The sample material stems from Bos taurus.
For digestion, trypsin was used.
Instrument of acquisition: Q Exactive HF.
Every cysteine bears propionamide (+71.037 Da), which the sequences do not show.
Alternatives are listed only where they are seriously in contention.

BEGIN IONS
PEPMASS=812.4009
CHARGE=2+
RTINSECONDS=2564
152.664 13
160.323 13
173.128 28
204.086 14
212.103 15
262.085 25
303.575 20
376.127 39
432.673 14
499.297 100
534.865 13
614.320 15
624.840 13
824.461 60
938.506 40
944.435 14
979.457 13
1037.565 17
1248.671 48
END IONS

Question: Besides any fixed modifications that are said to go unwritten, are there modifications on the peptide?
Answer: Yes. Reportable: oxidation on M1.

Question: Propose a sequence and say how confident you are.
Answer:
* M[Oxidation]NNPNVNPIDPNLR (99%)

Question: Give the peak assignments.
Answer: 212.103 is internal NP; 262.085 is b2; 376.127 is b3; 499.297 is y4; 614.320 is y5; 624.840 is y11²⁺; 824.461 is y7; 938.506 is y8; 1037.565 is y9; 1248.671 is y11

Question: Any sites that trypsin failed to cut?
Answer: There are none.

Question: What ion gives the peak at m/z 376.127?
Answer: The ion at m/z 376.127 is b3, corresponding to the first 3 residues (MNN), charge 1+.

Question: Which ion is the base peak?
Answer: The signal at m/z 499.297 is annotated y4: the last 4 residues (PNLR), charge 1+.

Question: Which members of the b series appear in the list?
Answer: b2 and b3.